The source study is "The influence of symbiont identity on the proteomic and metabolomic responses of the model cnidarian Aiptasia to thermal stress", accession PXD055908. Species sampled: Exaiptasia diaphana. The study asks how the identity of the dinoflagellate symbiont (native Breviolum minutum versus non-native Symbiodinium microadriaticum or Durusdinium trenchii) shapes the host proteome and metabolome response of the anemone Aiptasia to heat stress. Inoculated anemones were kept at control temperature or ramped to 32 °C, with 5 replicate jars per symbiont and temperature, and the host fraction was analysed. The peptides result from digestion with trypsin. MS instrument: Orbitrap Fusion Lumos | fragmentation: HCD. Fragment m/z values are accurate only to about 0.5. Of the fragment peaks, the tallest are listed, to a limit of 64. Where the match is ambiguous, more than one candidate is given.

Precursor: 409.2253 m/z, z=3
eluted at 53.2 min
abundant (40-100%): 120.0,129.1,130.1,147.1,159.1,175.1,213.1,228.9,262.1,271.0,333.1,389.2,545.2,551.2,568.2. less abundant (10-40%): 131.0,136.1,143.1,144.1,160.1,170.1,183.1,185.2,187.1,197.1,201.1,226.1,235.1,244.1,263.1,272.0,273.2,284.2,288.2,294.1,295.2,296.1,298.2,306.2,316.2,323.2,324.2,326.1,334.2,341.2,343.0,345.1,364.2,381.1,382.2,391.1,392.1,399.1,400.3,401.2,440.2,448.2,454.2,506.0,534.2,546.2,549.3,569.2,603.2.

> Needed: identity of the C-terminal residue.
K, lysine.

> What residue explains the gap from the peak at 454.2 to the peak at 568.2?
The gap comes to 114.0. The residue that fits is asparagine (N), residue mass 114.0.

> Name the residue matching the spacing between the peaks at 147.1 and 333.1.
With a residue mass of 186.1, tryptophan (W) matches the gap of 186.0.

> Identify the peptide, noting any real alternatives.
{"KPDINLPDWK": "firm, 99%"}

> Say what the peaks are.
147.1 y1, 333.1 y2, 448.2 y3, 545.2 y4, 549.3 y9^2+, 226.1 b2, 454.2 b4, 568.2 b5, 129.1 y1-H2O, 316.2 y2-NH3, 341.2 b3 or b6^2+, 159.1 W immonium, 546.2 y4 isotope, 569.2 b5 isotope

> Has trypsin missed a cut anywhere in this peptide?
No.

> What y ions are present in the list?
y1, y2, y3, y4 and y9.